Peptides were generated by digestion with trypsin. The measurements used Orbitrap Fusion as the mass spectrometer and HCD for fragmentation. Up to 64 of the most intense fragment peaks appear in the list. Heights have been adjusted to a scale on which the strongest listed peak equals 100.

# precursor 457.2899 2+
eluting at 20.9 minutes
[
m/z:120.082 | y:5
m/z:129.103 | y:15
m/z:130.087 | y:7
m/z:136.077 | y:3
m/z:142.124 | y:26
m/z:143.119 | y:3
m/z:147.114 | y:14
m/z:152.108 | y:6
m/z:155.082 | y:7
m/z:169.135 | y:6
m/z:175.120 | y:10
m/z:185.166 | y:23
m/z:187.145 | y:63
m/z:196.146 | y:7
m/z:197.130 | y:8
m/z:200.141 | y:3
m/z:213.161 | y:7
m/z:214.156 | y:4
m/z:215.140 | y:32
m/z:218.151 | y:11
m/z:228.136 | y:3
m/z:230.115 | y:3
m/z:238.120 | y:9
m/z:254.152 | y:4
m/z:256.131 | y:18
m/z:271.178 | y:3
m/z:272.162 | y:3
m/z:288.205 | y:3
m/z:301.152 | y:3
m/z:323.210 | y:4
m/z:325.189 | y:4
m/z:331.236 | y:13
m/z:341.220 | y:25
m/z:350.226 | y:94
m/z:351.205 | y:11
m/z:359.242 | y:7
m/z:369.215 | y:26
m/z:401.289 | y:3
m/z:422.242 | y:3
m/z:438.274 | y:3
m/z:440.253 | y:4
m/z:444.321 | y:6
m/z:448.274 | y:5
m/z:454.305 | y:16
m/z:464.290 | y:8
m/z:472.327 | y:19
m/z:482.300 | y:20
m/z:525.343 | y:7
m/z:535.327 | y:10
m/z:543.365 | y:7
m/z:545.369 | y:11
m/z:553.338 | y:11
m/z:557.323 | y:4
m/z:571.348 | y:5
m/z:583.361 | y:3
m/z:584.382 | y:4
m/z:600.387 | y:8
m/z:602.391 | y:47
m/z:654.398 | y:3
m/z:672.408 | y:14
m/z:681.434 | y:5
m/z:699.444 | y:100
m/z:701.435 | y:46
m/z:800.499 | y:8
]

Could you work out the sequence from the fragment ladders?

Since the precursor at m/z 457.2899 has charge 2+, its neutral mass is 912.565 Da.

y series | from C-terminus | start H2O + H+ (19.018):
y1 147.114: +128.096 = K
y2 218.151: +71.037 = A
y3 331.236: +113.085 = L/I
y4 444.321: +113.085 = L/I
y5 545.369: +101.048 = T
y6 602.391: +57.022 = G
y7 699.444: +97.053 = P
y8 800.499: +101.055 = T
Remainder from the last y ion to MH+: 113.07 = L/I

From a start of one proton (1.007), the b ions read from the N-terminal end:
b2 215.140: +214.133 = a gap that fits L/I + T (order open)
b4 369.215: +154.075 = a gap that fits G + P (order open)

Matched peptide: ITPGTLLAK. Calculated mass: 912.564 Da. These steps cannot tell L from I.

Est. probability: 99%
Fragment assignments: 129.103 [y1-H2O]; 130.087 [y1-NH3]; 147.114 [y1]; 155.082 [internal-PG]; 187.145 [a2]; 197.130 [b2-H2O]; 200.141 [y2-H2O]; 215.140 [b2]; 218.151 [y2]; 238.120 [internal-TPG-H2O]; 254.152 [internal-GTL-H2O]; 256.131 [internal-TPG]; 272.162 [internal-GTL]; 331.236 [y3]; 341.220 [y7-H2O^2]; 350.226 [y7^2]; 351.205 [b4-H2O]; 369.215 [b4]; 444.321 [y4]; 482.300 [internal-PGTLL]; 545.369 [y5]; 553.338 [internal-PGTLLA]; 584.382 [y6-H2O]; 602.391 [y6]; 681.434 [y7-H2O]; 699.444 [y7]; 800.499 [y8]